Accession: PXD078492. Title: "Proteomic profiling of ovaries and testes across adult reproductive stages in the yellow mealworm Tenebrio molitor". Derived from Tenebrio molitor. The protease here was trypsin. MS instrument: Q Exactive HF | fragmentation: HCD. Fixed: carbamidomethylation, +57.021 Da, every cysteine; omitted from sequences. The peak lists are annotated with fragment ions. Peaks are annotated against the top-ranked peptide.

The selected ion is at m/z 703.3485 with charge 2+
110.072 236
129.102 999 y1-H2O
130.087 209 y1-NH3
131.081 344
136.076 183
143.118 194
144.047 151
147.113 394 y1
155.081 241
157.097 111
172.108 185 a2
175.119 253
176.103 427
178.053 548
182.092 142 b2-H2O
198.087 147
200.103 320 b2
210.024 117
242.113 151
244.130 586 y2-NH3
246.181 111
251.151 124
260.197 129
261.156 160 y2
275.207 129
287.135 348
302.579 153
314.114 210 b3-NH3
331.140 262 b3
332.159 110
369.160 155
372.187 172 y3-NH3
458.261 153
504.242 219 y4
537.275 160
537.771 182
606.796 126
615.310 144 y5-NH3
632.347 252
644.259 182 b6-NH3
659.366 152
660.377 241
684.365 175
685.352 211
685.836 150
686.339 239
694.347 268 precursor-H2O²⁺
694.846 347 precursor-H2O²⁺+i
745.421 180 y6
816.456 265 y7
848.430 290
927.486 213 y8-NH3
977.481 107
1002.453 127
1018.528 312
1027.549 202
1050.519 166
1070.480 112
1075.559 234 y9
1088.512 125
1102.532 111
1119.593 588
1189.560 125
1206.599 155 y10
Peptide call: QAMMQALKDQNK
P(correct): 0.99
Modifications: none
Chemical formula: C57H100N18O19S2
Monoisotopic mass: 1404.6854 Da
Cleavages seen: 7 of 11
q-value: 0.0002
Order taken from the database: Q1-A2, M4-Q5, L7-K8, D9-Q10